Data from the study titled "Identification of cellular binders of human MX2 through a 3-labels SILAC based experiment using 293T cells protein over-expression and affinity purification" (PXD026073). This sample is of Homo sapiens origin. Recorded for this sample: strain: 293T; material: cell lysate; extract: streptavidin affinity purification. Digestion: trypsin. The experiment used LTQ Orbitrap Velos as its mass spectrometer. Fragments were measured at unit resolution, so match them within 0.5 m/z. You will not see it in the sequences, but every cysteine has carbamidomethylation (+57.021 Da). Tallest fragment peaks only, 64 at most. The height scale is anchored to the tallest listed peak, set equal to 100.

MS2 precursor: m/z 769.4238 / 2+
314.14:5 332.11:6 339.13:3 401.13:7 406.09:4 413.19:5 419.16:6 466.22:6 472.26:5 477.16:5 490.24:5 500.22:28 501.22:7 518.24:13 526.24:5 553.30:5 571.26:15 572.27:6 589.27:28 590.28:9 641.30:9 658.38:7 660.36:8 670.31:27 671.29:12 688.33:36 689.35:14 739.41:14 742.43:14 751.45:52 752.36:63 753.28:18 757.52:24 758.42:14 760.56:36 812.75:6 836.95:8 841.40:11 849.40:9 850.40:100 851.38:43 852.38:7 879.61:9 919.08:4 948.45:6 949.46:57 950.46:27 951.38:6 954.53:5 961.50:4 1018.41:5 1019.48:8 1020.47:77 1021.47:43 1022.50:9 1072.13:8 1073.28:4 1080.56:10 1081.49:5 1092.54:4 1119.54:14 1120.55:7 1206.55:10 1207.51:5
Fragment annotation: 314.14 b3-18 | 332.11 b3 | 401.13 b4-18 | 419.16 b4 | 466.22 y4 | 490.24 a5 | 500.22 b5-18 | 501.22 b5-18 13C | 518.24 b5 | 571.26 b6-18 | 572.27 b6-18 13C | 589.27 b6 | 590.28 b6 13C | 670.31 b7-18 | 671.29 b7-18 13C | 688.33 b7 | 689.35 b7 13C | 760.56 parent-18^2+ | 850.40 y8 | 851.38 y8 13C | 949.46 y9 | 950.46 y9 13C | 1020.47 y10 | 1021.47 y10 13C | 1119.54 y11 | 1120.55 y11 13C | 1206.55 y12 | 1207.51 y12 13C
Best hit: SPFSVAVSPSLDLSK[Label:2H(4)]
Chance of being right: 0.90
Close rivals: none close
Elemental formula: C69H108[2H]4N16O23; Monoisotopic mass: 1536.8337 Da; Share of listed intensity explained: 63%; Organism: Homo sapiens